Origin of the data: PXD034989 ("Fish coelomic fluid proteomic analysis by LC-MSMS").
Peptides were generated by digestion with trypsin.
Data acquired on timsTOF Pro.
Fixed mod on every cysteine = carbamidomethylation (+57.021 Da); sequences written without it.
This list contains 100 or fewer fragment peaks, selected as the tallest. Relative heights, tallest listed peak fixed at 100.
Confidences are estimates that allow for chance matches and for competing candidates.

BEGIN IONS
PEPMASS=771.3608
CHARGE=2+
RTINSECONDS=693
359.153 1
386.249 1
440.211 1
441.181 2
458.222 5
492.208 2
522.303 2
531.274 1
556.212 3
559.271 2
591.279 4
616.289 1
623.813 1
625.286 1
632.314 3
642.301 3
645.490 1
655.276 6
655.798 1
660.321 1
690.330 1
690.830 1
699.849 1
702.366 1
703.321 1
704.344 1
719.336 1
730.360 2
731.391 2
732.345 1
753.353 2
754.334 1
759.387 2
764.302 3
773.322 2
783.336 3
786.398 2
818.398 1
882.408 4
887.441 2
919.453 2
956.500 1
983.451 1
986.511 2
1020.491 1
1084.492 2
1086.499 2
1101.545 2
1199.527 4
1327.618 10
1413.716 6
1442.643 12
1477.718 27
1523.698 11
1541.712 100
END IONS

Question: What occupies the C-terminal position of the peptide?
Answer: Lysine, symbol K.

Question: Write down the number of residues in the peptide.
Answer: Residues: 13.

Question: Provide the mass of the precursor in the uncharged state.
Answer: By the relation M = (m/z − 1.00728) × 2, M is 1540.707 Da.

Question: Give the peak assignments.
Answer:
int DKD: 359.153
b4-H2O: 440.211
y3: 441.181
b4: 458.222
y4-CH4SO: 492.208
a5: 531.274
y4: 556.212
b5: 559.271
y5-CH4SO: 591.279
b6-H2O: 642.301
y5: 655.276
y11-NH3++: 655.798
b6: 660.321
y6-CH4SO: 719.336
a7: 731.391
b7: 759.387
y6: 783.336
y7: 882.408
b8: 887.441
y8-CH4SO: 919.453
y8: 983.451
b9: 986.511
y9: 1084.492
b10: 1101.545
y10: 1199.527
y11: 1327.618
y12: 1442.643
precursor: 1541.712

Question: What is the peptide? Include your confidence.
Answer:
#1 VDKDTTVQVDM[Oxidation]M[Oxidation]K	confident

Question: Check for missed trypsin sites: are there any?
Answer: After K3; 1 in total.

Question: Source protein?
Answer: Alpha-1-antitrypsin homolog (LOC113063022, A0A6P6LYM8, Carassius auratus), residues 243 to 255; the same sequence is also encoded elsewhere (other genes: 4).

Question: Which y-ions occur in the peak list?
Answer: y3, y4, y5, y6, y7, y8, y9, y10, y11 and y12.

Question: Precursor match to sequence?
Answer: By calculation the m/z is 771.3629, which means an error of -2.8 ppm.